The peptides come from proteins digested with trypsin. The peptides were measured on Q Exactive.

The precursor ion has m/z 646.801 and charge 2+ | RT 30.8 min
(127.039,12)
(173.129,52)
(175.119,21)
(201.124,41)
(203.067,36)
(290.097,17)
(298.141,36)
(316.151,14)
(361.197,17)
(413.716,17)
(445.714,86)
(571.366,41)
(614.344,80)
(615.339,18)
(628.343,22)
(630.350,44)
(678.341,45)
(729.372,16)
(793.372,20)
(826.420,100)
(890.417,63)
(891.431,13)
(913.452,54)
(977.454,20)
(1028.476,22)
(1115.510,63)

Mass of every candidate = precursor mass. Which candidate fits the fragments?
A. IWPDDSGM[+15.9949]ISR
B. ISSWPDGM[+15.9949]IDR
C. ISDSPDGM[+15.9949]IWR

Choice C, ISDSPDGM[+15.9949]IWR.

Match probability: 99%
Ions assigned:
173.129 a2
175.119 y1
201.124 b2
203.067 int. SD
290.097 int. SDS
298.141 b3-H2O
316.151 b3
361.197 y2
413.716 y7-CH4SO(2+)
445.714 y7(2+)
614.344 y5-CH4SO
678.341 y5
729.372 y6-CH4SO
793.372 y6
826.420 y7-CH4SO
890.417 y7
913.452 y8-CH4SO
977.454 y8
1028.476 y9-CH4SO
1115.510 y10-CH4SO